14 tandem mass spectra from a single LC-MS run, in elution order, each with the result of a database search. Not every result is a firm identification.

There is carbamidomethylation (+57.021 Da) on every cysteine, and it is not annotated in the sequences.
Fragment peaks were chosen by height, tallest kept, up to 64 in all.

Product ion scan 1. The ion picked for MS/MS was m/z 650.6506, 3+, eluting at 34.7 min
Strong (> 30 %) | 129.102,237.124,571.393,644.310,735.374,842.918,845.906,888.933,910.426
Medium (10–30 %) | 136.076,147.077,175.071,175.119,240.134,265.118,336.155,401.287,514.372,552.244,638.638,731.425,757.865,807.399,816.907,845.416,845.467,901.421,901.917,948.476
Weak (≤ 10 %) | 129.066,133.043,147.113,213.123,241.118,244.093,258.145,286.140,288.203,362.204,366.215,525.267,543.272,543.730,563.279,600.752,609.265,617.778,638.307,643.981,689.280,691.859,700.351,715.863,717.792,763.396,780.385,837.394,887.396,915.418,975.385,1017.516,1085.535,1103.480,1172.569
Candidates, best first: {"KEMERGEAGDNCGILLR selected as M+2": 0.99}
Calculated mass: 1946.9302 Da
Cleavages seen: 12 of 16
Measured neutral mass: 1948.930 Da (M+2 peak)
Order not fixed by the main ion series: R5-A8, G9-D10
Fragment ions:
| m/z | ion |
|---|---|
| 129.066 | int(AG) |
| 133.043 | immonium C(cam) |
| 175.119 | y_1 |
| 240.134 | b_2-H2O |
| 241.118 | b_2-NH3 |
| 244.093 | int(AGD) |
| 258.145 | b_2 |
| 288.203 | y_2 |
| 366.215 | y_6++ |
| 401.287 | y_3 |
| 514.372 | y_4 |
| 543.730 | b_10-NH3++ |
| 552.244 | b_10++ |
| 571.393 | y_5 |
| 600.752 | b_11-NH3++ |
| 609.265 | b_11++ |
| 643.981 | precursor-H2O+++ |
| 644.310 | precursor-NH3+++ |
| 689.280 | b_12++ |
| 715.863 | y_13++ |
| 717.792 | b_13++ |
| 731.425 | y_6 |
| 780.385 | y_14++ |
| 837.394 | y_15-NH3++ |
| 845.467 | y_7 |
| 845.906 | y_15++ |
| 901.421 | y_16-H2O++ |
| 901.917 | y_16-NH3++ |
| 910.426 | y_16++ |
| 1017.516 | y_9 |
| 1103.480 | b_10 |

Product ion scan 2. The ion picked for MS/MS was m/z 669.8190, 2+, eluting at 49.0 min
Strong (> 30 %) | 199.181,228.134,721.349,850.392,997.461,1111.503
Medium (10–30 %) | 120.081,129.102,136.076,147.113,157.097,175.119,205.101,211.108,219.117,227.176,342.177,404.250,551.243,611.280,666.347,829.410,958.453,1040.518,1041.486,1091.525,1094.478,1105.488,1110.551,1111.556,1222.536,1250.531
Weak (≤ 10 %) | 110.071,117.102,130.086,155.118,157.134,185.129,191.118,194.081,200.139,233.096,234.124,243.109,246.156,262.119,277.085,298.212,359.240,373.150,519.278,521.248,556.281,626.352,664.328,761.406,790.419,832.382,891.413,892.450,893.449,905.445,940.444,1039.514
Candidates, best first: {"MVW[+15.9949]DYPEVGPK selected as M+2": 0.20, "M[+15.9949]VWDYPEVGPK selected as M+2": 0.10}
Positional isomers that this scan does not fully resolve.
Measured neutral mass: 1337.623 Da (M+2 peak)
Fragment ions for the first candidate:
| m/z | ion |
|---|---|
| 129.102 | y_1-H2O |
| 130.086 | y_1-NH3 |
| 136.076 | immonium Y |
| 147.113 | y_1 |
| 626.352 | y_6 |

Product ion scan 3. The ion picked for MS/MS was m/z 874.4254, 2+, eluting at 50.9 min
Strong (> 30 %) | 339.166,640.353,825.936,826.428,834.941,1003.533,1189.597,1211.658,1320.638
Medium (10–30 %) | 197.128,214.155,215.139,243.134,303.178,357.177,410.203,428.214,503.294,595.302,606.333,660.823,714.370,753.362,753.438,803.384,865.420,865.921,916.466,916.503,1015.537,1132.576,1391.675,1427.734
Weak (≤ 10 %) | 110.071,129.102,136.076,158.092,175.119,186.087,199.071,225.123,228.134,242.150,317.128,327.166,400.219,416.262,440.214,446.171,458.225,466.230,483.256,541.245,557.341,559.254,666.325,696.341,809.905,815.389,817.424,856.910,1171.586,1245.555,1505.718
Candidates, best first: {"ELNAMGESYIHSLGAR": 0.99}
Calculated mass: 1746.8359 Da
Cleavages seen: 14 of 15
Measured neutral mass: 1746.836 Da
Order not fixed by the main ion series: G14-A15
Fragment ions:
| m/z | ion |
|---|---|
| 110.071 | immonium H |
| 136.076 | immonium Y |
| 158.092 | y_1-NH3 |
| 175.119 | y_1 |
| 186.087 | int(NA) |
| 215.139 | a_2 |
| 225.123 | b_2-H2O |
| 228.134 | int(LN) |
| 242.150 | int(LGA) |
| 243.134 | b_2 |
| 303.178 | y_3 |
| 317.128 | int(NAM) |
| 339.166 | b_3-H2O |
| 357.177 | b_3 |
| 400.219 | a_4 |
| 410.203 | b_4-H2O |
| 416.262 | y_4 |
| 428.214 | b_4 |
| 503.294 | y_5 |
| 541.245 | b_5-H2O |
| 559.254 | b_5 |
| 595.302 | y_11++ |
| 640.353 | y_6 |
| 660.823 | y_12++ |
| 696.341 | y_13++ |
| 753.362 | y_14++ |
| 753.438 | y_7 |
| 809.905 | y_15++ |
| 865.420 | precursor-H2O++ |
| 865.921 | precursor-H2O++ isotope |
| 916.503 | y_8 |
| 1003.533 | y_9 |
| 1132.576 | y_10 |
| 1171.586 | y_11-H2O |
| 1189.597 | y_11 |
| 1245.555 | b_11 |
| 1320.638 | y_12 |
| 1391.675 | y_13 |
| 1505.718 | y_14 |

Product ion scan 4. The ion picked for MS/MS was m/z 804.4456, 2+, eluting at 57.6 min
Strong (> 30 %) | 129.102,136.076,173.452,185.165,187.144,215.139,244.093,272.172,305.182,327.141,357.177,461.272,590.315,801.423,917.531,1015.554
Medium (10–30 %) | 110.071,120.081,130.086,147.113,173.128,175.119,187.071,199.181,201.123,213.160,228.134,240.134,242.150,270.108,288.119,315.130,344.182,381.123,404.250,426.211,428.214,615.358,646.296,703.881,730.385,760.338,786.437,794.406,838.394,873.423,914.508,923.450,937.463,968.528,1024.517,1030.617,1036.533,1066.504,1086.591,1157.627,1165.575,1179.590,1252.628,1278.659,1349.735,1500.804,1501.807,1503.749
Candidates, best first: {"SIKLELEGEIGGYAK selected as M+1": 0.80}
Measured neutral mass: 1606.877 Da (M+1 peak)
Fragment ions:
| m/z | ion |
|---|---|
| 129.102 | y_1-H2O |
| 130.086 | y_1-NH3 |
| 136.076 | immonium Y |
| 147.113 | y_1 |
| 173.128 | a_2 |
| 201.123 | b_2 |
| 703.881 | y_13++ |
| 794.406 | y_8 |
| 923.450 | y_9 |
| 1036.533 | y_10 |
| 1165.575 | y_11 |
| 1278.659 | y_12 |

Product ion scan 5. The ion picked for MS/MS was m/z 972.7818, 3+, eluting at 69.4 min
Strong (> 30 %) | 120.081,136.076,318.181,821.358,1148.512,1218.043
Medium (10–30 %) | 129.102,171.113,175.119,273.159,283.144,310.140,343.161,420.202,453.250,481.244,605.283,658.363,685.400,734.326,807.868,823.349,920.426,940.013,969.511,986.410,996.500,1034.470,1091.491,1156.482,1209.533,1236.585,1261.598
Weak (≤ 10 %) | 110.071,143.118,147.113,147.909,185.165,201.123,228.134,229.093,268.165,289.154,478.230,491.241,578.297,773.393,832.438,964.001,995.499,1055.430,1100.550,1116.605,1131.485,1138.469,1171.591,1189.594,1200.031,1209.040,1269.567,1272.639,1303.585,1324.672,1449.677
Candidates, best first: {"GLFYPPDPASEEYSTIGGNVSENAGGMR selected as M+1": 0.50, "GLFYPPDPASEEYSTLGGNVSENAGGMR selected as M+1": 0.50}
The sequence fits with Ile and with Leu.
Measured neutral mass: 2915.324 Da (M+1 peak)
Fragment ions for the first candidate:
| m/z | ion |
|---|---|
| 120.081 | immonium F |
| 136.076 | immonium Y |
| 143.118 | a_2 |
| 171.113 | b_2 |
| 175.119 | y_1 |
| 228.134 | int(IGG) |
| 229.093 | int(GGN) |
| 310.140 | int(PPD) |
| 318.181 | b_3 |
| 420.202 | y_4 |
| 453.250 | a_4 |
| 478.230 | int(PPDPA) |
| 481.244 | b_4 |
| 491.241 | y_5 |
| 578.297 | b_5 |
| 605.283 | y_6 |
| 734.326 | y_7 |
| 821.358 | y_8 |
| 920.426 | y_9 |
| 1034.470 | y_10 |
| 1091.491 | y_11 |
| 1131.485 | y_12-NH3 |
| 1148.512 | y_12 |
| 1209.040 | y_24-H2O++ |
| 1209.533 | y_24-NH3++ |
| 1218.043 | y_24++ |
| 1261.598 | y_13 |
| 1303.585 | b_12 |
| 1449.677 | y_15 |

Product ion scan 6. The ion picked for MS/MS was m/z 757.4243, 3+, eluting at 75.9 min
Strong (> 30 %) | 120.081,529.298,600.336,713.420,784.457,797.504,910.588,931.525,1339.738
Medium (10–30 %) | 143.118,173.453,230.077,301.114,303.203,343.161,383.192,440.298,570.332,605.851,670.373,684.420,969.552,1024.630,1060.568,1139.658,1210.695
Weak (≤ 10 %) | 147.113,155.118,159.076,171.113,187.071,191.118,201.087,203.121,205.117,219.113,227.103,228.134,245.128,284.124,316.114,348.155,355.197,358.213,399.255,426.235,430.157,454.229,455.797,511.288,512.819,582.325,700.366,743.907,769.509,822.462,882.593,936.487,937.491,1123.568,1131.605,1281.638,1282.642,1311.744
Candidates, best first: {"AVIRPFLINDAEFALAPEGVK": 0.99}
Calculated mass: 2269.2471 Da
Cleavages seen: 15 of 20
Measured neutral mass: 2269.251 Da
Peptide ends: one end was not made by the enzyme
Order not fixed by the main ion series: A1-V2, I3-R4, P5-F6, P17-E18, G19-V20
Fragment ions:
| m/z | ion |
|---|---|
| 120.081 | immonium F |
| 143.118 | a_2 |
| 147.113 | y_1 |
| 159.076 | int(DA-CO) |
| 171.113 | b_2 |
| 187.071 | int(DA) |
| 191.118 | int(FA-CO) |
| 201.087 | int(AE) |
| 219.113 | int(FA) |
| 227.103 | int(PE) |
| 228.134 | int(IN) |
| 230.077 | int(ND) |
| 245.128 | int(PF) |
| 284.124 | int(PEG) |
| 301.114 | int(NDA) |
| 303.203 | y_3 |
| 316.114 | int(DAE) |
| 343.161 | int(IND) |
| 348.155 | int(AEF) |
| 358.213 | int(PFL) |
| 383.192 | int(PEGV) |
| 399.255 | b_7++ |
| 430.157 | int(NDAE) |
| 440.298 | b_4 |
| 455.797 | b_8++ |
| 511.288 | y_5-H2O |
| 512.819 | b_9++ |
| 529.298 | y_5 |
| 570.332 | b_10++ |
| 582.325 | y_6-H2O |
| 600.336 | y_6 |
| 605.851 | b_11++ |
| 670.373 | b_12++ |
| 684.420 | b_6 |
| 700.366 | int(PFLIND) |
| 713.420 | y_7 |
| 743.907 | b_13++ |
| 769.509 | a_7 |
| 784.457 | y_8 |
| 797.504 | b_7 |
| 882.593 | a_8 |
| 910.588 | b_8 |
| 931.525 | y_9 |
| 1024.630 | b_9 |
| 1060.568 | y_10 |
| 1131.605 | y_11 |
| 1139.658 | b_10 |
| 1210.695 | b_11 |
| 1311.744 | a_12 |
| 1339.738 | b_12 |

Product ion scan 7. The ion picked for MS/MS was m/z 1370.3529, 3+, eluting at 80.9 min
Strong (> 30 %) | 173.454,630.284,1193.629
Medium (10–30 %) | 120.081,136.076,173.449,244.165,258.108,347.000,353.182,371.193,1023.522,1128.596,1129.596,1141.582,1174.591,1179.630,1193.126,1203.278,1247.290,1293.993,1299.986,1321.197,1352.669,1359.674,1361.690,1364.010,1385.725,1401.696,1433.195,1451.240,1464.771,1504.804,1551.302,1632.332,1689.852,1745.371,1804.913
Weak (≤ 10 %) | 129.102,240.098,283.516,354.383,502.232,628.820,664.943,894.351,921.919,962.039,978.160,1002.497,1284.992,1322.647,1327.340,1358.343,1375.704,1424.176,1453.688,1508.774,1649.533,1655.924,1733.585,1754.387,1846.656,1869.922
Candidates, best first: {"EQIMTQNYSLMQ[+0.9840]HFVLVTQGMRPPVGEVYVATESPK": 0.80, "EQIMTQN[+0.9840]YSLMQHFVLVTQGMRPPVGEVYVATESPK": 0.05}
Positional isomers that this scan does not fully resolve.
Measured neutral mass: 4108.037 Da
Fragment ions for the first candidate:
| m/z | ion |
|---|---|
| 120.081 | immonium F |
| 129.102 | y_1-H2O |
| 136.076 | immonium Y |
| 240.098 | b_2-H2O |
| 244.165 | y_2 |
| 258.108 | b_2 |
| 353.182 | b_3-H2O |
| 371.193 | b_3 |
| 502.232 | b_4 |
| 1023.522 | y_19++ |
| 1129.596 | y_21++ |
| 1321.197 | y_24++ |
| 1327.340 | y_35+++ |
| 1375.704 | y_13 |
| 1385.725 | y_25++ |
| 1451.240 | y_26++ |
| 1551.302 | y_28++ |
| 1745.371 | y_31-NH3++ |
| 1869.922 | y_33++ |

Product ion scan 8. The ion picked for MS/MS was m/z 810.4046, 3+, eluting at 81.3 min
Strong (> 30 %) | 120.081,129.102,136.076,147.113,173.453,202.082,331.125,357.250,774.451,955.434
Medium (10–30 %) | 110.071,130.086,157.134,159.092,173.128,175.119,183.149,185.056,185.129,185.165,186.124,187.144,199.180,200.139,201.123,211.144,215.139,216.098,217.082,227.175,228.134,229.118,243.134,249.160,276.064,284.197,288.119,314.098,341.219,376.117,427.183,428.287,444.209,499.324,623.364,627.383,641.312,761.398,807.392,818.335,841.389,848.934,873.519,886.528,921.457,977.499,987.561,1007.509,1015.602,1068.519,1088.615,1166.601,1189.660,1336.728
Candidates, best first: {"SNELCDVSSVFTTNVFQAAPIK selected as M+2": 0.99}
Calculated mass: 2426.1788 Da
Cleavages seen: 15 of 21
Measured neutral mass: 2428.192 Da (M+2 peak)
Order not fixed by the main ion series: S1-N2, C5-V7, S8-V10, P20-I21
Fragment ions:
| m/z | ion |
|---|---|
| 120.081 | immonium F |
| 129.102 | y_1-H2O |
| 130.086 | y_1-NH3 |
| 147.113 | y_1 |
| 183.149 | int(PI-CO) |
| 185.056 | b_2-NH3 |
| 202.082 | b_2 |
| 211.144 | int(PI) |
| 215.139 | int(EL-CO) |
| 216.098 | int(TN) |
| 243.134 | int(EL) |
| 276.064 | int(CD) |
| 314.098 | b_3-NH3 |
| 331.125 | b_3 |
| 357.250 | y_3 |
| 427.183 | b_4-NH3 |
| 428.287 | y_4 |
| 444.209 | b_4 |
| 499.324 | y_5 |
| 627.383 | y_6 |
| 774.451 | y_7 |
| 818.335 | b_7 |
| 873.519 | y_8 |
| 987.561 | y_9 |
| 1088.615 | y_10 |
| 1189.660 | y_11 |
| 1336.728 | y_12 |

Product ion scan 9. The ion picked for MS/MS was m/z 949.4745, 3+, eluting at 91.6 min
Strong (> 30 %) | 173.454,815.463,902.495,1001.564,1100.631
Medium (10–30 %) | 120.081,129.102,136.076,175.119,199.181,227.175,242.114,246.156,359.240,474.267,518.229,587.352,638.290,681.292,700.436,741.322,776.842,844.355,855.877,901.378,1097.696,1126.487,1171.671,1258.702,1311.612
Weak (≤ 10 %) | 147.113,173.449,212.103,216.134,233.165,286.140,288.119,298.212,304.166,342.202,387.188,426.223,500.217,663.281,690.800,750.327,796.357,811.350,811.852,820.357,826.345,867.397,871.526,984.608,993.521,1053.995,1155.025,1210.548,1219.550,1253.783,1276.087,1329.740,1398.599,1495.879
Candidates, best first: {"VGETMYYGP[+15.9949]GAGGSATASAVVSDLIDIAR selected as M+2": 0.90}
Calculated mass: 2843.3647 Da
Cleavages seen: 19 of 28
Measured neutral mass: 2845.402 Da (M+2 peak)
Order not fixed by the main ion series: V1-E3, P9-T16
Fragment ions:
| m/z | ion |
|---|---|
| 129.102 | a_2 |
| 136.076 | immonium Y |
| 175.119 | y_1 |
| 199.181 | int(LI-CO) |
| 227.175 | int(LI) |
| 242.114 | int(P[+15.9949]GA) |
| 246.156 | y_2 |
| 286.140 | b_3 |
| 288.119 | int(GET) |
| 342.202 | int(DLI) |
| 359.240 | y_3 |
| 387.188 | b_4 |
| 474.267 | y_4 |
| 500.217 | b_5-H2O |
| 518.229 | b_5 |
| 587.352 | y_5 |
| 663.281 | b_6-H2O |
| 681.292 | b_6 |
| 700.436 | y_6 |
| 815.463 | y_7 |
| 826.345 | b_7-H2O |
| 844.355 | b_7 |
| 901.378 | b_8 |
| 902.495 | y_8 |
| 1001.564 | y_9 |
| 1100.631 | y_10 |
| 1171.671 | y_11 |
| 1258.702 | y_12 |
| 1329.740 | y_13 |

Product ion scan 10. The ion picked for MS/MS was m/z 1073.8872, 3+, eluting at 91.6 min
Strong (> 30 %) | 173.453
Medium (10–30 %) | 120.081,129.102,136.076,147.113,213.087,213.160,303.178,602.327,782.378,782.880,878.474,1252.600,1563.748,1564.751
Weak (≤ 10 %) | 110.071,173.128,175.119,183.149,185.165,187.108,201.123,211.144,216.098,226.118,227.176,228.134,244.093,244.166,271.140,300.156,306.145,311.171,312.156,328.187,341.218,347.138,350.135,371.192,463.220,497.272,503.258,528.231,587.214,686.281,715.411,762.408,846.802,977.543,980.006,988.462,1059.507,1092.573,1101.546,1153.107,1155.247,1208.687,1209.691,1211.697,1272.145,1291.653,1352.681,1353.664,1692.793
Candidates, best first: {"SVNTLGGIIKDINESLPDVCDVYIVEAGAR selected as M+2": 0.70, "SVNTLGGIIKDIN[+0.9840]ESLPDVCDVYIVEAGAR selected as M+1": 0.20}
The 1 Da shift has two readings: isotope or deamidation.
Measured neutral mass: 3218.640 Da (M+2 peak)
Fragment ions for the first candidate:
| m/z | ion |
|---|---|
| 136.076 | immonium Y |
| 175.119 | y_1 |
| 187.108 | b_2 |
| 228.134 | int(LGG) |
| 300.156 | int(VEA) |
| 303.178 | y_3 |
| 312.156 | int(PDV) |
| 341.218 | int(LGGI) |
| 497.272 | b_5-H2O |
| 503.258 | y_5 |
| 587.214 | int(PDVCD) |
| 602.327 | y_6 |
| 686.281 | int(PDVCDV) |
| 715.411 | y_7 |
| 762.408 | b_15-H2O++ |
| 782.378 | y_14++ |
| 782.880 | y_14++ isotope |
| 878.474 | y_8 |
| 977.543 | y_9 |
| 1092.573 | y_10 |
| 1211.697 | b_12 |
| 1252.600 | y_11 |
| 1563.748 | y_14 |
| 1564.751 | y_14 isotope |

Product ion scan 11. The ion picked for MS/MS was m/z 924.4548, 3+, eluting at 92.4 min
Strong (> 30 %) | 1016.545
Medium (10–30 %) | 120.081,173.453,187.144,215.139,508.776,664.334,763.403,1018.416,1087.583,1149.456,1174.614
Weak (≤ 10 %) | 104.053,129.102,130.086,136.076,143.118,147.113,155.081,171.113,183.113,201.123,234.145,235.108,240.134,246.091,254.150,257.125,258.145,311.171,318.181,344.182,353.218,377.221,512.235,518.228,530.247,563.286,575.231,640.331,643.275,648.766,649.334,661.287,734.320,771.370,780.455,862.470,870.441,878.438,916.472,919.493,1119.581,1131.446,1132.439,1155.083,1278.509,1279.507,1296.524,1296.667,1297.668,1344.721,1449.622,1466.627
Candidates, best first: {"TLEDAMNGADM[+15.9949]FLGLSAPGVVTGEMVK selected as M+2": 0.90}
Calculated mass: 2768.3071 Da
Cleavages seen: 16 of 26
Measured neutral mass: 2770.343 Da (M+2 peak)
Order not fixed by the main ion series: T1-L2, D4-A5, N7-D10, M11-L13, G14-L15, G23-E24, M25-V26
Fragment ions:
| m/z | ion |
|---|---|
| 104.053 | immonium M |
| 120.081 | immonium F |
| 129.102 | y_1-H2O |
| 130.086 | y_1-NH3 |
| 143.118 | int(LG-CO) |
| 147.113 | y_1 |
| 155.081 | int(PG) |
| 171.113 | int(LG) |
| 183.113 | int(LS-H2O) |
| 187.144 | a_2 |
| 201.123 | int(LS) |
| 215.139 | b_2 |
| 240.134 | int(GLS-H2O) |
| 246.091 | int(MN) |
| 254.150 | int(PGV) |
| 258.145 | int(GLS) |
| 318.181 | int(FLG) |
| 344.182 | b_3 |
| 353.218 | int(PGVV) |
| 377.221 | y_3 |
| 508.776 | y_10++ |
| 512.235 | b_5-H2O |
| 530.247 | b_5 |
| 563.286 | y_5 |
| 643.275 | b_6-H2O |
| 661.287 | b_6 |
| 664.334 | y_6 |
| 763.403 | y_7 |
| 862.470 | y_8 |
| 919.493 | y_9 |
| 1016.545 | y_10 |
| 1018.416 | b_10 |
| 1087.583 | y_11 |
| 1174.614 | y_12 |
| 1344.721 | y_14 |

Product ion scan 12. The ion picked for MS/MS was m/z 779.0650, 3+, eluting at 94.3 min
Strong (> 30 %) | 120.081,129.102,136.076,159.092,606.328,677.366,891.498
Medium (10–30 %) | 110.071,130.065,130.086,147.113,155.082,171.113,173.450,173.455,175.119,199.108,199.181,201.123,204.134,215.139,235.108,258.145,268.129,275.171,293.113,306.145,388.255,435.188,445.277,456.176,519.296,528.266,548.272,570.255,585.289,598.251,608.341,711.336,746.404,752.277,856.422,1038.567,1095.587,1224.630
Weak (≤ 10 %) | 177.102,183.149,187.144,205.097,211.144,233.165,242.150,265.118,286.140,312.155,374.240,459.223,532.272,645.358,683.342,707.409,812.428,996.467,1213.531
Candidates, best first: {"AAYEYLPTSIEGFLTASMLQK selected as M+2": 0.99}
Calculated mass: 2332.1661 Da
Cleavages seen: 15 of 20
Measured neutral mass: 2334.173 Da (M+2 peak)
Order not fixed by the main ion series: A1-Y3, P7-S9, L14-T15
Fragment ions:
| m/z | ion |
|---|---|
| 120.081 | immonium F |
| 129.102 | y_1-H2O |
| 130.086 | y_1-NH3 |
| 136.076 | immonium Y |
| 147.113 | y_1 |
| 171.113 | int(PT-CO) |
| 177.102 | int(GF-CO) |
| 183.149 | int(LP-CO) |
| 187.144 | int(LT-CO) |
| 199.108 | int(PT) |
| 201.123 | int(SI) |
| 205.097 | int(GF) |
| 211.144 | int(LP) |
| 215.139 | int(LT) |
| 235.108 | int(AY) |
| 242.150 | int(LQ) |
| 258.145 | y_2-NH3 |
| 265.118 | int(YE-CO) |
| 268.129 | int(PTS-H2O) |
| 275.171 | y_2 |
| 286.140 | int(PTS) |
| 293.113 | int(YE) |
| 306.145 | b_3 |
| 388.255 | y_3 |
| 435.188 | b_4 |
| 456.176 | int(YEY) |
| 519.296 | y_4 |
| 528.266 | int(PTSIE) |
| 570.255 | a_5 |
| 585.289 | int(PTSIEG) |
| 598.251 | b_5 |
| 606.328 | y_5 |
| 677.366 | y_6 |
| 683.342 | a_6 |
| 711.336 | b_6 |
| 891.498 | y_8 |
| 996.467 | b_9 |
| 1038.567 | y_9 |
| 1095.587 | y_10 |
| 1224.630 | y_11 |

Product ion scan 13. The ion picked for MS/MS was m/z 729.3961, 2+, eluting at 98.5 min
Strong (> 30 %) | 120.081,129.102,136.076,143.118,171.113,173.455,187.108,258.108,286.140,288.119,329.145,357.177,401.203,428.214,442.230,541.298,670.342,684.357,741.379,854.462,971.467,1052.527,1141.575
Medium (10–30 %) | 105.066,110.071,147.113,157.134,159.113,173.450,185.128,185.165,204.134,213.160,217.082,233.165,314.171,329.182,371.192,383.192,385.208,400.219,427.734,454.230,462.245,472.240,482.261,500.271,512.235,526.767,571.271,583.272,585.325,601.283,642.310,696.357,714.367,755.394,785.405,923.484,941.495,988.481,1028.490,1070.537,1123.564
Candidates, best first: {"DAALEAISEALVAGK": 0.70}
Measured neutral mass: 1456.778 Da
Fragment ions:
| m/z | ion |
|---|---|
| 129.102 | y_1-H2O |
| 147.113 | y_1 |
| 187.108 | y_2-NH3 |
| 204.134 | y_2 |
| 258.108 | b_3 |
| 371.192 | b_4 |
| 571.271 | b_6 |
| 684.357 | b_7 |
| 971.467 | b_10 |

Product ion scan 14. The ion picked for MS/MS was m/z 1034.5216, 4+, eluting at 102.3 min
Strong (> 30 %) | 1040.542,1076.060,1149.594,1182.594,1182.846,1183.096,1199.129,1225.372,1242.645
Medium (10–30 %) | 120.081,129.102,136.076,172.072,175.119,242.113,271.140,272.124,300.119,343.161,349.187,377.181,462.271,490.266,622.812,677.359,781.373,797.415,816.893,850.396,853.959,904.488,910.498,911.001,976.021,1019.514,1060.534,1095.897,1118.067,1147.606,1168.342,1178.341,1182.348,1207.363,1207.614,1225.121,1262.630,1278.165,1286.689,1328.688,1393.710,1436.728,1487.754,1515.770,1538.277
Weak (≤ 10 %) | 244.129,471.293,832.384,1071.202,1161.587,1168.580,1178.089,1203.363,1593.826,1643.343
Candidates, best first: {"GVGYLGSDTPLTTSETASVFAEMLIFDAIKDNLSASEKR selected as M+1": 0.99}
Calculated mass: 4133.0515 Da
Cleavages seen: 22 of 38
Measured neutral mass: 4134.057 Da (M+1 peak)
Order not fixed by the main ion series: G1-Y4, G6-T9, P10-L11, S14-E15, F26-I29, N32-L33, S34-K38
Fragment ions:
| m/z | ion |
|---|---|
| 120.081 | immonium F |
| 129.102 | a_2 |
| 136.076 | immonium Y |
| 175.119 | y_1 |
| 244.129 | int(KD) |
| 343.161 | int(DNL) |
| 349.187 | a_4 |
| 377.181 | b_4 |
| 462.271 | a_5 |
| 490.266 | b_5 |
| 677.359 | y_6 |
| 797.415 | y_14++ |
| 832.384 | b_9-H2O |
| 850.396 | b_9 |
| 853.959 | y_15++ |
| 904.488 | y_8 |
| 910.498 | y_16++ |
| 911.001 | y_16++ isotope |
| 976.021 | y_17++ |
| 1019.514 | y_9 |
| 1040.542 | y_18++ |
| 1060.534 | b_11 |
| 1076.060 | y_19++ |
| 1147.606 | y_10 |
| 1149.594 | y_20++ |
| 1161.587 | b_12 |
| 1199.129 | y_21++ |
| 1242.645 | y_22++ |
| 1262.630 | b_13 |
| 1278.165 | y_23++ |
| 1328.688 | y_24++ |
| 1436.728 | y_26++ |
| 1593.826 | y_14 |

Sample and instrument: The study covers Sulfurospirillum multivorans and Sulfurospirillum cavolei NBRC 109482. Cells lysed by bead mill; crude extract run briefly into SDS gel, band excised, reduced, alkylated, trypsin digested, ZipTip desalted; nano-LC C18 90 min gradient, Orbitrap Fusion DDA with HCD. The enzyme used for digestion was trypsin. Mass spectrometer: Orbitrap Fusion. Fragmentation method: HCD.